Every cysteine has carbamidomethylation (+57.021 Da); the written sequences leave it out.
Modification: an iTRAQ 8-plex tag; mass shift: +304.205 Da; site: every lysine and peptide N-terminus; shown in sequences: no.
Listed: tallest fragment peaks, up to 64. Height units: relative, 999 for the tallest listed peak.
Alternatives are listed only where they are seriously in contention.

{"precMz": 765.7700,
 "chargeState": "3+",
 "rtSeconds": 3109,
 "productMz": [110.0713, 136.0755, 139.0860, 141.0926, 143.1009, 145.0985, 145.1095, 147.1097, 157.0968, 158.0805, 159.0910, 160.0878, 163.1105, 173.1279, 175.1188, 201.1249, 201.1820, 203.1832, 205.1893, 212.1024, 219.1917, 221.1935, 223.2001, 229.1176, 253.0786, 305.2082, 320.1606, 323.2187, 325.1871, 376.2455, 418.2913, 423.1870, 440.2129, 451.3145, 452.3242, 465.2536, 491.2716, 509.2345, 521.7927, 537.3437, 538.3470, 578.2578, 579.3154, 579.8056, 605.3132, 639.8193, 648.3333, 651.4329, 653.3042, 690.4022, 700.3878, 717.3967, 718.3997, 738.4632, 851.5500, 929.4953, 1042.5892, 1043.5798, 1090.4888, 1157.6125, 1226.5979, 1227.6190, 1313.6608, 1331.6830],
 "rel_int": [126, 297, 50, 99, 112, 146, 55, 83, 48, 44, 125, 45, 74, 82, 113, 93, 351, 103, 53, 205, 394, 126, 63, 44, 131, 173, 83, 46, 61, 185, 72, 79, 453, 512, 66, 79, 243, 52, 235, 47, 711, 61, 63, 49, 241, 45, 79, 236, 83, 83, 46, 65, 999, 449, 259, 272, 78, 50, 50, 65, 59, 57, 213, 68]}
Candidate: AN[Deamidated]NLPNLDSSILSLSK
P(correct): 95%
Theoretical neutral mass: 2294.2943 Da
Precursor mass error: -2.7 ppm
Intensity explained: 56%
Cleavages seen: 13 of 15
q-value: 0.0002
Protein's organism: Penaeus vannamei
Observed mass: 2294.288 Da
Order not shown by the fragments: P5-N6
Annotation:
  718.3997 b4
  538.3470 y2
  451.3145 y1
  440.2129 internal N[Deamidated]NLP
  738.4632 y4
  929.4953 b6
  851.5500 y5
  491.2716 b2
  605.3132 b3
  651.4329 y3
  1313.6608 b10-H2O
  212.1024 internal PN
  376.2455 b1
  690.4022 a4
  1042.5892 b7
  1331.6830 b10
  1157.6125 b8
  325.1871 internal NLP
  1227.6190 b9-NH3
  700.3878 b4-H2O
  229.1176 internal LD

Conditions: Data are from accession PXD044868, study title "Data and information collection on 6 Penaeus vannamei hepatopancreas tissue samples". The sample analysed here came from Penaeus vannamei. Experimental condition: material: hepatopancreas; treatment: white spot syndrome virus infection; time: 12 h post infection. Peptides were produced with trypsin as the protease. The instrument used was Q Exactive HF.